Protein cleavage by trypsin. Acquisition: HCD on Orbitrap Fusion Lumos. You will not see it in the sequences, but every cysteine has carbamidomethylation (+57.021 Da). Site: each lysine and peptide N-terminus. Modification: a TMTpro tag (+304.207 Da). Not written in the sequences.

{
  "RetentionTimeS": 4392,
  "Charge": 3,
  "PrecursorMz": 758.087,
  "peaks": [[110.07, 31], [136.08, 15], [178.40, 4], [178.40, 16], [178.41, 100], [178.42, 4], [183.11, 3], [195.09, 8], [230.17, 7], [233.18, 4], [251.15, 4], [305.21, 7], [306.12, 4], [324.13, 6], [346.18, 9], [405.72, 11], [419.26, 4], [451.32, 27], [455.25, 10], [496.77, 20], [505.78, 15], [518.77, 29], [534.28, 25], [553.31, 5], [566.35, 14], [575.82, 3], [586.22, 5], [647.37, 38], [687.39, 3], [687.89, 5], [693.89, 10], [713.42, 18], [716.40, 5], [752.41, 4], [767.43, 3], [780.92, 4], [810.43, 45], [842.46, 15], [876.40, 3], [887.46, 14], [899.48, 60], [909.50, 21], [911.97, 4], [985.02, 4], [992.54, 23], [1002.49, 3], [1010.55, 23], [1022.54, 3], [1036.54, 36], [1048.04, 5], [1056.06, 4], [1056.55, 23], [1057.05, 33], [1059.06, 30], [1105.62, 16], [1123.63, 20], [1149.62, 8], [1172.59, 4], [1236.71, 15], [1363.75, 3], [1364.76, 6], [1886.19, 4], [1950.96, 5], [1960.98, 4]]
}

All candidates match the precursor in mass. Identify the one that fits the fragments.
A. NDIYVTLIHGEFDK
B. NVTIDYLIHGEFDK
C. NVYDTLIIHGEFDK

Option A. In terms of matched b and y ions, the counts are 18 for A, 13 for B and 13 for C.

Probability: 0.99
Labelled peaks: 110.07 -> H immonium, 136.08 -> Y immonium, 195.09 -> HG internal, 251.15 -> IH internal, 305.21 -> cleaved tag, 306.12 -> HGE-H2O internal, 324.13 -> HGE internal, 419.26 -> b1, 451.32 -> y1, 518.77 -> y6++, 534.28 -> b2, 566.35 -> y2, 647.37 -> b3, 687.39 -> b9++, 687.89 -> b9++ M+1, 713.42 -> y3, 752.41 -> parent-NH3+++, 810.43 -> b4, 842.46 -> y4, 899.48 -> y5, 909.50 -> b5, 992.54 -> b6-H2O, 1010.55 -> b6, 1036.54 -> y6, 1105.62 -> b7-H2O, 1123.63 -> b7, 1149.62 -> y7, 1236.71 -> b8, 1363.75 -> y9